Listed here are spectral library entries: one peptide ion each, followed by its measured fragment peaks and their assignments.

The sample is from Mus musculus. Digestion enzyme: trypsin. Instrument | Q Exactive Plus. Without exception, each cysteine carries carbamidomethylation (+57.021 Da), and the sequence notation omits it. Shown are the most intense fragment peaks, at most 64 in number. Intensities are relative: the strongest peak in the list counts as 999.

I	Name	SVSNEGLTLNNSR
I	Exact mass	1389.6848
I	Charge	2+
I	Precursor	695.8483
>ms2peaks
(101.071,80)
(102.055,63) imm(E)
(110.071,128)
(112.087,35) imm(R-NH3)
(120.081,136)
(129.102,172)
(130.086,72)
(131.118,34)
(136.076,91)
(147.113,205)
(157.061,96)
(159.113,799) a2
(171.149,417)
(175.119,219) y1
(185.055,93)
(185.164,37)
(187.108,331) b2
(199.144,390)
(201.101,69)
(202.082,234) SN internal
(225.124,75)
(240.134,59)
(242.149,144)
(244.092,72) NE internal
(244.165,70)
(256.128,57) b3-H2O
(262.151,102) y2
(274.140,82) b3
(314.098,89)
(331.125,126) SNE internal
(335.148,34)
(353.107,35)
(371.119,82)
(376.192,102) y3
(388.142,36)
(406.186,116)
(423.167,64)
(473.212,68) y4-NH3
(490.238,294) y4
(517.225,85) b5
(519.271,95)
(603.321,335) y5
(633.295,223)
(663.342,192)
(687.339,37)
(704.369,862) y6
(746.377,100)
(817.449,215) y7
(857.438,65) y8-NH3
(863.361,85)
(874.474,999) y8
(950.398,437)
(985.502,64) y9-H2O
(1003.521,282) y9
(1016.488,65)
(1017.485,75)
(1061.433,163)
(1078.458,211)
(1117.565,131) y10
(1118.548,70)
(1130.563,82)
(1187.552,93) y11-NH3
(1191.541,176)
(1204.587,389) y11
Match probability: 99%

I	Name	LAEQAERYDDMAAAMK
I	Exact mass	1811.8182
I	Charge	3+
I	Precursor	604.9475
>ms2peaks
(129.065,151)
(129.102,793) y1-H2O
(130.086,414) y1-NH3
(131.117,132)
(133.042,123)
(136.076,703) imm(Y)
(143.081,125) AA internal
(147.113,761) y1
(155.081,76)
(157.134,999) a2
(159.076,211)
(171.113,73)
(173.092,152) AE-CO internal
(175.119,650)
(185.128,914) b2
(187.071,175)
(187.144,122)
(197.128,78)
(201.086,185) AE internal
(215.138,129)
(221.129,120)
(225.122,176)
(240.098,271) EQ-H2O internal
(242.150,398)
(244.164,135)
(258.107,130) EQ internal
(262.150,143)
(274.123,107) MAA internal
(278.153,560) y2
(290.146,218)
(329.145,76) AEQ internal
(349.192,400) y3
(420.227,339) y4
(432.254,196)
(473.244,69)
(476.205,76)
(490.259,197)
(508.249,138)
(587.276,384)
(622.311,246) y6
(686.302,311) y12 2+
(692.342,73)
(737.334,131) y7
(750.333,236) y13 2+
(765.274,75)
(806.350,132) y14-NH3 2+
(814.857,453) y14 2+
(850.371,507) y15 2+
(853.367,235)
(854.359,70)
(878.373,101)
(892.379,141)
(933.289,73)
(937.467,328)
(966.452,214)
(990.400,74)
(1007.398,138)
(1023.444,111)
(1078.443,173)
(1094.465,73)
(1280.513,162)
(1323.563,124)
(1351.558,283)
(1422.585,162)
Match probability: 99%

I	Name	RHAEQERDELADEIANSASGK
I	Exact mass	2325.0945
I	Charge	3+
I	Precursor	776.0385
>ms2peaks
(186.123,199) y2-H2O
(204.134,674) y2
(237.123,146)
(248.160,169)
(268.092,149)
(286.103,451)
(291.166,867) y3
(304.112,92)
(361.244,123)
(362.203,267) y4
(449.235,273) y5
(454.229,98) b7 2+
(462.292,189)
(463.233,93)
(494.247,154) b4
(511.741,317) b8 2+
(563.277,228) y6
(567.748,118) b9-NH3 2+
(576.262,217) b9 2+
(632.803,86) b10 2+
(634.315,253) y7
(668.324,134) b11 2+
(717.325,107) b12-NH3 2+
(725.836,999) b12 2+
(747.403,90) y8
(751.348,145) b6
(763.455,137)
(764.035,79)
(764.692,134)
(770.035,350) precursor-H2O 3+
(770.365,643) precursor-NH3 3+
(790.356,681) b13 2+
(832.903,78)
(846.898,346) b14 2+
(850.486,312)
(876.439,362) y9
(882.415,441) b15 2+
(916.930,78) y17 2+
(939.441,387) b16 2+
(973.947,217) b17-H2O 2+
(982.959,163) b17 2+
(991.462,114) y10
(997.522,163)
(1004.478,290)
(1009.964,87) b18-NH3 2+
(1018.476,369) b18 2+
(1020.557,292)
(1039.482,81)
(1047.996,92)
(1052.988,182) b19-H2O 2+
(1053.978,117)
(1061.989,210) b19 2+
(1062.494,364) y11
(1076.504,94) y20-H2O 2+
(1084.556,486)
(1085.535,310)
(1086.005,177)
(1090.502,237) b20 2+
(1099.505,198)
(1134.498,87) b9-NH3
(1175.593,127) y12
(1183.621,77)
(1247.602,130)
(1304.634,108) y13
Match probability: 99%

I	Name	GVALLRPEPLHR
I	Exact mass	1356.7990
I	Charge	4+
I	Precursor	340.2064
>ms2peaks
(97.065,61)
(109.065,32)
(110.071,208) imm(H)
(111.080,31)
(112.086,32) imm(R-NH3)
(115.075,36)
(115.086,31)
(120.081,515)
(123.080,98)
(128.107,177)
(129.102,999) a2
(130.086,99)
(131.118,345)
(136.075,276)
(139.075,90)
(147.112,102)
(156.081,77)
(157.097,143) b2
(157.133,422)
(169.085,83)
(173.080,70)
(175.119,464) y1
(185.128,81)
(197.078,67)
(199.180,156)
(211.145,32)
(223.132,83)
(227.175,59)
(237.134,110)
(249.161,217)
(253.140,94)
(253.165,183)
(256.164,30)
(265.141,31)
(270.191,66)
(272.172,59)
(277.156,44)
(281.139,57)
(288.202,792)
(310.176,62)
(312.176,140) y2
(322.131,31)
(322.199,106)
(323.150,77)
(336.201,179)
(359.028,193)
(377.213,72)
(403.229,626)
(424.216,61)
(425.260,66) y3
(451.263,82)
(452.267,154)
(496.286,69) LRPE internal
(506.235,60)
(509.300,220) y8 2+
(515.289,61)
(522.317,204) y4
(565.352,60)
(565.843,79) y9 2+
(566.289,375)
(609.368,30)
(628.377,34)
(680.404,120)
(748.405,158) y6
Match probability: 99%